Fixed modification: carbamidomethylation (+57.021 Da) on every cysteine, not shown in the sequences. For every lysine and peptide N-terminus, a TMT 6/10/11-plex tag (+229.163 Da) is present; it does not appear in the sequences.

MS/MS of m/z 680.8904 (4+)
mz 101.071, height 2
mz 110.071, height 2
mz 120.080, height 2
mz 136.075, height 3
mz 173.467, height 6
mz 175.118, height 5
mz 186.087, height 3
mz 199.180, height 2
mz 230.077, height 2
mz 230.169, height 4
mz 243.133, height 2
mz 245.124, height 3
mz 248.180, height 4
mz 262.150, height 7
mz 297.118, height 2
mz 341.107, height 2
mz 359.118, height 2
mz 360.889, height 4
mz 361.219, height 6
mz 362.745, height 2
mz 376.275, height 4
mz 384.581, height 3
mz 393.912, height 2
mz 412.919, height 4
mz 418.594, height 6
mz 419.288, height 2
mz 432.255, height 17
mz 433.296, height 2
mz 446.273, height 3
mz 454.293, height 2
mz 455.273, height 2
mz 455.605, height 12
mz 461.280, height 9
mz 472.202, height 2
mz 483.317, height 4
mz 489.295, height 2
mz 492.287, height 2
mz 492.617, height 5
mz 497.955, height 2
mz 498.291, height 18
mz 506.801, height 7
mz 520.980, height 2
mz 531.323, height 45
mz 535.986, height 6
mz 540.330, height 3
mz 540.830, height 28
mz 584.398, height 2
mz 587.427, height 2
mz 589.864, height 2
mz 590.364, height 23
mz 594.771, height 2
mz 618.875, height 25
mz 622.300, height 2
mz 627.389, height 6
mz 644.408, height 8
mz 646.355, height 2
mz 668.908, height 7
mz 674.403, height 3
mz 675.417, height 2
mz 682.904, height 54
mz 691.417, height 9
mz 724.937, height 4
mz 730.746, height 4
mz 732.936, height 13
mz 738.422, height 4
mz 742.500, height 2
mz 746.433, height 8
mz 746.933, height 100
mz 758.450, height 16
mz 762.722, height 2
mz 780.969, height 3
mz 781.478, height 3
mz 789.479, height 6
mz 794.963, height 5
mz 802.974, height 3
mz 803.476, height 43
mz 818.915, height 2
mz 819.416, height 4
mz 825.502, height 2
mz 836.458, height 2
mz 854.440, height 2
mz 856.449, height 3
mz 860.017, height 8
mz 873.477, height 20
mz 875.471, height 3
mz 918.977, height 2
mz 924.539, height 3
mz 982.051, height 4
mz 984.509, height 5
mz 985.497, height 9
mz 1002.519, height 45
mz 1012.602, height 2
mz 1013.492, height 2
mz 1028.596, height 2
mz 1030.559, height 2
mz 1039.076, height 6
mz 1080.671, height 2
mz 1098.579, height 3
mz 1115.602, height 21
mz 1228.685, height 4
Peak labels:
175.118 → y1+
262.150 → y2+
361.219 → y3+
432.255 → y4+
531.323 → y5+
644.408 → y6+
758.450 → y7+
873.477 → y8+
1002.519 → y9+
1115.602 → y10+
1228.685 → y11+
587.427 → b1+
362.745 → b2++
419.288 → b3++
483.317 → b4++
540.830 → b5++
360.889 → b5+++
590.364 → b6++
393.912 → b6+++
618.875 → b7++
412.919 → b7+++
682.904 → b8++
455.605 → b8+++
746.933 → b9++
498.291 → b9+++
803.476 → b10++
535.986 → b10+++
860.017 → b11++
924.539 → b12++
982.051 → b13++
1039.076 → b14++
730.746 → b15+++
245.124 → y2-NH3+
856.449 → y8-NH3+
984.509 → y9-H2O+
985.497 → y9-NH3+
1098.579 → y10-NH3+
738.422 → b9-NH3++
794.963 → b10-NH3++
1030.559 → b14-NH3++
186.087 → int. GQ
230.077 → int. DN
243.133 → int. IE
341.107 → int. EDN-H2O
359.118 → int. EDN
472.202 → int. IEDN
101.071 → imm. Q
110.071 → imm. H
230.169 → cleaved tag
Top candidate: KHLQDVGQQLIEDNIVAVSR
Chance of being right: 99%
Modified residues: only the fixed ones
Theoretical neutral mass: 2719.5387 Da
Precursor mass error: -2.3 ppm
Explained intensity: 77%
Bonds covered: 19 of 19
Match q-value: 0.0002

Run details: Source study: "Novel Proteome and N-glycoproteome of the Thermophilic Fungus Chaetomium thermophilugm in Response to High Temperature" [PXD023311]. Organism of origin: Thermochaetoides thermophila. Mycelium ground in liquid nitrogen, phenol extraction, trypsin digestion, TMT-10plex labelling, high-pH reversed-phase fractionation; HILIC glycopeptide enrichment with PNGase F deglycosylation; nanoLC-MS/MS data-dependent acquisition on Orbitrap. Experimental condition: strain: CGMCC 3.17990; material: mycelium; medium: CCM medium; time: 3 days growth; temperature: 30, 50 and 55 °C mixed in one TMT set; fraction: 9. Proteins were digested with trypsin. How were the spectra acquired? On Q Exactive Plus, using HCD.